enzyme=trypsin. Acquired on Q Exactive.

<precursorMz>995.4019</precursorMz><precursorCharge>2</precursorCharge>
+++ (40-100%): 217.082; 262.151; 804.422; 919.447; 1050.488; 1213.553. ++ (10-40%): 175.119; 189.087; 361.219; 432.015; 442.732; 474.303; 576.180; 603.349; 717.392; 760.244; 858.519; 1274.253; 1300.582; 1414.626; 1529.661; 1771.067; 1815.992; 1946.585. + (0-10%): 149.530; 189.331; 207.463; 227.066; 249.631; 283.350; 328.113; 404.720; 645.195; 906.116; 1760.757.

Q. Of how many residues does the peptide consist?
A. The peptide is 17 residues long.

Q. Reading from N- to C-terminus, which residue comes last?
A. Arginine, symbol R.

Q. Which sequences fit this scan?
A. SEEDDNSYMDSNEIVSR
ID confidence: confident, 99%
Other candidates: none

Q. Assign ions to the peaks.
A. y1 (175.119) | a2 (189.087) | b2 (217.082) | y2 (262.151) | b3-H2O (328.113) | y3 (361.219) | y4 (474.303) | b5 (576.180) | y5 (603.349) | y6 (717.392) | y7 (804.422) | y8 (919.447) | y9 (1050.488) | y10 (1213.553) | y11 (1300.582) | y12 (1414.626) | y13 (1529.661)

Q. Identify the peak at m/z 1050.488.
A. m/z 1050.488 is assigned as y9, that is, the last 9 residues (MDSNEIVSR), charge 1+.

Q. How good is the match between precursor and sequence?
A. -0.7 ppm, based on a calculated m/z of 995.4025.

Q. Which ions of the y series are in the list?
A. y1, y2, y3, y4, y5, y6, y7, y8, y9, y10, y11, y12 and y13.